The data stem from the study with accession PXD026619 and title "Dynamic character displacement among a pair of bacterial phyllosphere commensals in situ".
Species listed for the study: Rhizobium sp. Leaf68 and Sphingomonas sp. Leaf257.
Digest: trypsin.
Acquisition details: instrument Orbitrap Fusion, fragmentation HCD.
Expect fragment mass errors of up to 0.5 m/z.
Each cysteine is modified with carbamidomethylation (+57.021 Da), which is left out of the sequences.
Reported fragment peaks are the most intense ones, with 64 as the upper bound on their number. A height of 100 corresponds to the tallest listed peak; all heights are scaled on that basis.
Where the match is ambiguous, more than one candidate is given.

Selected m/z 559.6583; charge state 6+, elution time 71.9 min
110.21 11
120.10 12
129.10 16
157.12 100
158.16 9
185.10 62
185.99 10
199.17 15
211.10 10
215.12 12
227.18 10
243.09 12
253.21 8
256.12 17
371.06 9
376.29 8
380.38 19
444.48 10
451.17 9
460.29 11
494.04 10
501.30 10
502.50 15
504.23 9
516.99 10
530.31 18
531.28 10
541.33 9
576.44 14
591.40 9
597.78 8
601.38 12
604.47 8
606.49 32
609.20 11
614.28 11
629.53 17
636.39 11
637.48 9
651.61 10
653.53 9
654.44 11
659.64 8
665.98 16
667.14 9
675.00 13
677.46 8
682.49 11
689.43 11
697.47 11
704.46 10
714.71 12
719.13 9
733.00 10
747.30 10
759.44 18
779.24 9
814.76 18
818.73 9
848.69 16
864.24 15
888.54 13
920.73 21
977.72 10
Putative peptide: ALALIEQAPKDHLILVAAHHPLIEGPTKGTAK [high]
Mods: none | Error: +0.9 ppm | Measured neutral mass: 3351.906 Da | Order not fixed by the main ion series: A1-L2, L4-I14, L15-V16, A17-H20, P21-I23, G25-T27, G29-K32
Fragment matches:
110.21 11 imm. H
120.10 12 none
129.10 16 none
157.12 100 a2
158.16 9 none
185.10 62 b2
185.99 10 none
199.17 15 none
211.10 10 none
215.12 12 none
227.18 10 none
243.09 12 none
253.21 8 none
256.12 17 b3
371.06 9 none
376.29 8 y4
380.38 19 y8 2+
444.48 10 none
451.17 9 none
460.29 11 none
494.04 10 none
501.30 10 none
502.50 15 none
504.23 9 y5
516.99 10 none
530.31 18 none
531.28 10 none
541.33 9 none
576.44 14 none
591.40 9 none
597.78 8 none
601.38 12 none
604.47 8 none
606.49 32 y12 2+
609.20 11 none
614.28 11 none
629.53 17 none
636.39 11 none
637.48 9 none
651.61 10 none
653.53 9 none
654.44 11 none
659.64 8 none
665.98 16 none
667.14 9 none
675.00 13 none
677.46 8 none
682.49 11 none
689.43 11 none
697.47 11 none
704.46 10 none
714.71 12 none
719.13 9 none
733.00 10 none
747.30 10 none
759.44 18 y8
779.24 9 none
814.76 18 y16 2+
818.73 9 none
848.69 16 none
864.24 15 none
888.54 13 y9
920.73 21 y18 2+
977.72 10 none